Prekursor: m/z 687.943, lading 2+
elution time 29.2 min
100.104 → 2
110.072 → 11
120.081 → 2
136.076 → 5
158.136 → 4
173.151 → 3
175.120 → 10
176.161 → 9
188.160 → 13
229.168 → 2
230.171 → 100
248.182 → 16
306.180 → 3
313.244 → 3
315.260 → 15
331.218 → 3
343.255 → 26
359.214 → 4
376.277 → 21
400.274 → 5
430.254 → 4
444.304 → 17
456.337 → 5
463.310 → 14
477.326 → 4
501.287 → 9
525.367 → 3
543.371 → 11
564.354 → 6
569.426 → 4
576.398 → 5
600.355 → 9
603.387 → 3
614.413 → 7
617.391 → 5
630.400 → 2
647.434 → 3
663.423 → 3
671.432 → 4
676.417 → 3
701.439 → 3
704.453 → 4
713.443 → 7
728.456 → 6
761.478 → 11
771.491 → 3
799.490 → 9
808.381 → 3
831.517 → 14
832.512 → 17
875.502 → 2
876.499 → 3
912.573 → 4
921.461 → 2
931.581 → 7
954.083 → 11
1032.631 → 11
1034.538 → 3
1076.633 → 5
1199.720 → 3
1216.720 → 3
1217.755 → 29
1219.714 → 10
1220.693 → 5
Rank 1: (+229.16)-LTVAGGAISK(+229.16)
Probability correct: 99%
Runners-up: none
Elemental formula: C56[13C]8H113N13[15N]2O17
Share of listed intensity explained: 55%
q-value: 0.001
Protein match: Titin (TTN, Q8WZ42)
Position in protein: 2615-2624
Taxon: Homo sapiens
Residues whose order the peaks leave open: none
Fragment assignments: 230.171 -> intact tag | 315.260 -> a1 | 343.255 -> b1 | 376.277 -> y1 | 444.304 -> b2 | 463.310 -> y2 | 525.367 -> b3-18 | 543.371 -> b3 | 576.398 -> y3 | 614.413 -> b4 | 630.400 -> y4-17 | 647.434 -> y4 | 671.432 -> b5 | 704.453 -> y5 | 728.456 -> b6 | 761.478 -> y6 | 771.491 -> a7 | 799.490 -> b7 | 832.512 -> y7 | 912.573 -> b8 | 931.581 -> y8 | 1032.631 -> y9

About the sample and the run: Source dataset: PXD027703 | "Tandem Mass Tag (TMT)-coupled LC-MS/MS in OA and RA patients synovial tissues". The specimen is from Homo sapiens. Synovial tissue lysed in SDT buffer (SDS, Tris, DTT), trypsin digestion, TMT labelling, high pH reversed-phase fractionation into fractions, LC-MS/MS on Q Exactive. Digestion enzyme: trypsin. Note that the data were acquired on Q Exactive with HCD fragmentation.